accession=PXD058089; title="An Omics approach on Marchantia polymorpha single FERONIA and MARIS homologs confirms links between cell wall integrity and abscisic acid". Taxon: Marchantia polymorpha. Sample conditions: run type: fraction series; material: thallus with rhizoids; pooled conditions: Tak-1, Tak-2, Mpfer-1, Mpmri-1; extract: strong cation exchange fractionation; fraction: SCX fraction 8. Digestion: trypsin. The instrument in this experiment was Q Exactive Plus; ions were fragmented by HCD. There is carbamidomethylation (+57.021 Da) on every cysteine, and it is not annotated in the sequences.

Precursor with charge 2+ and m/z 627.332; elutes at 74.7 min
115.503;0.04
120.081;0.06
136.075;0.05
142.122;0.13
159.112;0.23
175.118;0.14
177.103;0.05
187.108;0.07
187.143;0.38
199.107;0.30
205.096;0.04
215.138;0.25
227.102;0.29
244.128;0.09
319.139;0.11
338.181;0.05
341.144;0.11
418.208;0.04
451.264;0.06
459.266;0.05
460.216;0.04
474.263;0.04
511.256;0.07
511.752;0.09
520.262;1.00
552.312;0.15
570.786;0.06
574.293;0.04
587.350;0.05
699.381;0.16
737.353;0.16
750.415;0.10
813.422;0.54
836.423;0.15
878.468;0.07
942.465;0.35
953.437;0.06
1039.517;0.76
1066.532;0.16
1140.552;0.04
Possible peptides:
1. ITPENFTLYR | firm
Modifications: none
Chemical formula: C58H88N14O17
Calculated mass: 1252.6452 Da
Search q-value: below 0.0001
Residues the ladder does not order: none
What each peak is: 120.081 Imm-F, 136.075 Imm-Y, 175.118 y1, 187.143 a2, 199.107 internal TP, 215.138 b2, 227.102 internal PE, 338.181 y2, 341.144 internal PEN, 451.264 y3, 511.256 y8-H2O++, 511.752 y8-NH3++, 520.262 y8++, 552.312 y4, 570.786 y9++, 699.381 y5, 813.422 y6, 942.465 y7, 1039.517 y8
Apparently also in the isolation window: GFNVVYDINGR, charge 2, m/z 627.32; its peaks: 205.096 b2, 319.139 b3, 418.208 b4, 459.266 y4, 574.293 y5, 737.353 y6, 836.423 y7